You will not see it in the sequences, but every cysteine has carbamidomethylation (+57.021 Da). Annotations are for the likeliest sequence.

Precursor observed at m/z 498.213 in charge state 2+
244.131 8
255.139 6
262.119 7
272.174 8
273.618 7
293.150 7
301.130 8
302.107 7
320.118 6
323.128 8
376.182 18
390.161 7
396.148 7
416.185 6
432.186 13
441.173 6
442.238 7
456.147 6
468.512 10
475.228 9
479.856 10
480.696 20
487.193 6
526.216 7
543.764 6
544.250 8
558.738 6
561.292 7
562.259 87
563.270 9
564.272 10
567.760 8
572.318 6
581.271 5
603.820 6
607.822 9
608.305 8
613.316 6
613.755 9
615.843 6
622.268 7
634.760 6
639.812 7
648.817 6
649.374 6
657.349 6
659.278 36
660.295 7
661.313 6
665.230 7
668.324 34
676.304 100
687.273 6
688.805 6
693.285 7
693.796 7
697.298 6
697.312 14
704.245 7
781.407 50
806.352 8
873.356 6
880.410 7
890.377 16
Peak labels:
y4 376.182
y5 +W 562.259
y6 +N 676.304
b3 +DGF 320.118
y5-H2O 544.250
y6-NH3 659.278
y7-NH3 806.352
y8-NH3++ 432.186
Peptide call: DGFNWGDGK
Est. probability: 0.99
Close rivals: n/a
Modified residues: none
Elemental formula: C44H58N12O15
Calculated monoisotopic mass: 994.4145 Da
Intensity explained: 36%
From protein: Tungsten-containing aldehyde ferredoxin oxidoreductase (NEF87_000184, A0ABY6HK49)
Protein positions: 381-389
Observed mass: 994.411 Da
Order taken from the database: D1-F3, G6-K9

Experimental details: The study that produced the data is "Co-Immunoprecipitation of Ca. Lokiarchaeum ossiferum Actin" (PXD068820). Sampled organism(s): Candidatus Lokiarchaeum ossiferum. The sample: material: formaldehyde-crosslinked cell lysate; treatment: IgG beads (control); extract: immunoprecipitation, on-bead digest. The protein sample was treated with trypsin for digestion. The instrument used was timsTOF HT.